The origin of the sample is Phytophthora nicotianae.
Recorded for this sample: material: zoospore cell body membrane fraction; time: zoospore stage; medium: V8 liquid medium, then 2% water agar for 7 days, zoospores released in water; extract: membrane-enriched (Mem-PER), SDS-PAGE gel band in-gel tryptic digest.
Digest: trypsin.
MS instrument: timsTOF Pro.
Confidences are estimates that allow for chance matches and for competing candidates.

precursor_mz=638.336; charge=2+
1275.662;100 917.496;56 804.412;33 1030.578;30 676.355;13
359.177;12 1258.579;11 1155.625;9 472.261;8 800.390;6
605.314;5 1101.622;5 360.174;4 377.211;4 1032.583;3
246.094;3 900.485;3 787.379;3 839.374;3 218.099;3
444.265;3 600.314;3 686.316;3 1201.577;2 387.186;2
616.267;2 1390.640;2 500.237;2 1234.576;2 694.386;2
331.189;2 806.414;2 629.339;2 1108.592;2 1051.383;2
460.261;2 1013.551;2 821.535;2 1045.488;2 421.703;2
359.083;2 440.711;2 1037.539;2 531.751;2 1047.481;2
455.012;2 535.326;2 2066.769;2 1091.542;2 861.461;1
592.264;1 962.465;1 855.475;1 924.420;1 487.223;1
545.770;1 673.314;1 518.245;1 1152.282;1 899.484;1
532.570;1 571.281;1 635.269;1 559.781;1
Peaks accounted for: {"605.314": "y5", "676.355": "y6", "804.412": "y7", "917.496": "y8", "1030.578": "y9", "1101.622": "y10", "246.094": "b2", "359.177": "b3", "472.261": "b4", "600.314": "b5", "800.390": "b7", "360.174": "y3-NH3", "787.379": "y7-NH3", "899.484": "y8-H2O", "900.485": "y8-NH3", "1013.551": "y9-NH3", "218.099": "a2", "444.265": "a4", "629.339": "prec-H2O(2+)", "1275.662": "prec"}
Top hit: C(pam)AIIQAEVTEK
Probability: 0.90
Not ruled out: none found
Modifications: propionamide on C1 | Calculated mass: 1274.6540 Da | Matched intensity: 75% | Bonds covered: 7 of 10 | Observed mass: 1274.657 Da